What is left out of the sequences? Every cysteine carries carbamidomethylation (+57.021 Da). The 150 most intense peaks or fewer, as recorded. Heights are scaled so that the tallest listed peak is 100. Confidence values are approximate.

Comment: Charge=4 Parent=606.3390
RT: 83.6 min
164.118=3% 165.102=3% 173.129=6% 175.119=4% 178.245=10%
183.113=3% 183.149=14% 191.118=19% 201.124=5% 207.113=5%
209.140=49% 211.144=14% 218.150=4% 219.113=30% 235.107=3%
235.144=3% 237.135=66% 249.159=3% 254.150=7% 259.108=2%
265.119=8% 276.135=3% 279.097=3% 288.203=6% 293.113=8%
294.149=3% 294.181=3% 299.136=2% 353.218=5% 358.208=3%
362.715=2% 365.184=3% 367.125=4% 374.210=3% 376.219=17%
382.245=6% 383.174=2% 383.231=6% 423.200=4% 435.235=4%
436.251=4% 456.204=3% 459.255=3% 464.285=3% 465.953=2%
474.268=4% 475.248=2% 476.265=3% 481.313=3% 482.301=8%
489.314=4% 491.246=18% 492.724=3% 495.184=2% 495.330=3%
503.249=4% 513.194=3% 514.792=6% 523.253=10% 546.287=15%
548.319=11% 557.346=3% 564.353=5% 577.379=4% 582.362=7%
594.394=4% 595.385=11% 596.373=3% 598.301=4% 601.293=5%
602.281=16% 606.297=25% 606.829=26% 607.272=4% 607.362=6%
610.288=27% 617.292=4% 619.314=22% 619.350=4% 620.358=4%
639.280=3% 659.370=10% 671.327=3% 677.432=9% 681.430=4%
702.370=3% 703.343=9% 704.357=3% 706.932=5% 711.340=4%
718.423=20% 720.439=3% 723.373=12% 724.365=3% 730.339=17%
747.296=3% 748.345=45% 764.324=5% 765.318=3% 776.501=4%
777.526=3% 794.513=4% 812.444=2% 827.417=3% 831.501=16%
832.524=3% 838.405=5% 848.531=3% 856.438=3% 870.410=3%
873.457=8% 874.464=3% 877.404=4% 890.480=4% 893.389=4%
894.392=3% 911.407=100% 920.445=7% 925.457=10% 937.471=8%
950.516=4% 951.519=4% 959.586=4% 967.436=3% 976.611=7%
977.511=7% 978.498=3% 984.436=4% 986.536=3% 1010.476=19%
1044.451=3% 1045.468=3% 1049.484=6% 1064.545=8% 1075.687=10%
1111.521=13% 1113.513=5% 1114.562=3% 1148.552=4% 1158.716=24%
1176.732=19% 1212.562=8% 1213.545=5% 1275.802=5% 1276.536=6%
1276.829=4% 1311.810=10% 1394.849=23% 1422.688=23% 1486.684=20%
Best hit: HVPTLAVLKPGVVTVYEQDGTAK
Confidence: secure
Modifications: none | Mass error: +0.1 ppm | Matched intensity: 42% | Bond coverage: 15 of 22 | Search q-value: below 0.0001
Fragment matches:
218.150: y2
376.219: y4
491.246: y5
748.345: y7
911.407: y8
456.204: y8²⁺
1010.476: y9
1111.521: y10
237.135: b2
435.235: b4
548.319: b5
619.350: b6
718.423: b7
831.501: b8
959.586: b9
557.346: b11²⁺
1311.810: b13
706.932: b14²⁺
201.124: y2-NH3
358.208: y4-H2O
601.293: y6-H2O
602.281: y6-NH3
730.339: y7-H2O
893.389: y8-H2O
723.373: y14-H2O²⁺
1394.849: b14-H2O
209.140: a2
254.150: int PGV
265.119: int YE-CO
293.113: int YE
353.218: int PGVV
382.245: int KPGV
383.231: int PTLA
894.392: y8-H2O M+1
Apparently also in the isolation window: AFIPLYENM[+15.9949]LSGTAM[+15.9949]K, charge 3, m/z 606.63; its peaks: b2 219.113, y2 294.149, y3 365.184, y5 523.253, y6 610.288, y8 870.410, y13 1486.684

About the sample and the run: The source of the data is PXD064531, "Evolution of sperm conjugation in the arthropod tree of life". Digestion of the proteins employed trypsin. Instrument = Orbitrap Fusion Lumos.